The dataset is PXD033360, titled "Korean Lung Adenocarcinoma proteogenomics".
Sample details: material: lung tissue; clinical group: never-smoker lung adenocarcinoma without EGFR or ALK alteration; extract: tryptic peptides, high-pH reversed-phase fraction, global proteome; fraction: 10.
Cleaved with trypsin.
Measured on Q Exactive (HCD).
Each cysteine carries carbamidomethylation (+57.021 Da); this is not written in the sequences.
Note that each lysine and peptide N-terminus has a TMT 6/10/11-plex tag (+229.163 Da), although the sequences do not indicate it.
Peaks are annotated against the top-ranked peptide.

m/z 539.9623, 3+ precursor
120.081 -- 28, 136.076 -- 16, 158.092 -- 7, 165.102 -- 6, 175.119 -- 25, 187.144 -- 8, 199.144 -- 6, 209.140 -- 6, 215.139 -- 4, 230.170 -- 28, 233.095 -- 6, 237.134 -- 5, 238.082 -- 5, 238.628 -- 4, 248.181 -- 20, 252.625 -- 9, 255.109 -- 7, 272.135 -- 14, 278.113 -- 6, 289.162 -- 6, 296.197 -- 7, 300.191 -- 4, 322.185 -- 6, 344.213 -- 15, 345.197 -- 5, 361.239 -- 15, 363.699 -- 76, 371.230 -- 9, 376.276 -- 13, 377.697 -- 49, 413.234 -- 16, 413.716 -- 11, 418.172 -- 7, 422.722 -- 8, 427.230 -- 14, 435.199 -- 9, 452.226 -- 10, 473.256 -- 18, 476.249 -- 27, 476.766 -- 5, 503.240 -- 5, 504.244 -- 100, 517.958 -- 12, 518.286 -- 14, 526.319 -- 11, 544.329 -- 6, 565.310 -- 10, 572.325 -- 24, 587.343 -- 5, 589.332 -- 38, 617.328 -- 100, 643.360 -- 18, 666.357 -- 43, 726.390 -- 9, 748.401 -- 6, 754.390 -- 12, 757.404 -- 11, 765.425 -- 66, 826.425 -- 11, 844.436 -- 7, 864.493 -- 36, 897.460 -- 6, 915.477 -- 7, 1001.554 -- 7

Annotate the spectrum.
[(175.119, "y_1 +R"), (289.162, "y_2 +N"), (452.226, "y_3 +Y"), (565.310, "y_4 +L"), (666.357, "y_5 +T"), (765.425, "y_6 +V"), (864.493, "y_7 +V"), (1001.554, "y_8 +H"), (344.213, "b_1 +N"), (504.244, "b_2 +C"), (617.328, "b_3 +L"), (754.390, "b_4 +H"), (377.697, "b_4^2+"), (427.230, "b_5^2+ +V"), (476.766, "b_6^2+ +V"), (158.092, "y_1-NH3"), (272.135, "y_2-NH3"), (435.199, "y_3-NH3"), (748.401, "y_6-NH3"), (518.286, "b_7-H2O^2+"), (476.249, "a_2"), (589.332, "a_3"), (726.390, "a_4"), (187.144, "internal TL-CO"), (199.144, "internal VV"), (209.140, "internal HV-CO"), (215.139, "internal TL"), (237.134, "internal HV"), (278.113, "internal YN"), (300.191, "internal VVT"), (136.076, "imm Y"), (230.170, "cleaved tag")]

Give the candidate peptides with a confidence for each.
NCLHVVTLYNR
Confidence in the match: confident, 99%

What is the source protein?
Glycogen phosphorylase, brain form (PYGB, P11216), residues 580 to 590.

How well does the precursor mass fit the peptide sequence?
The calculated value is m/z 539.9626, and the resulting error is -0.6 ppm.

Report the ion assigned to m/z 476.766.
m/z 476.766 is identified as b_6^2+, representing the first 6 residues (NCLHVV), charge 2+.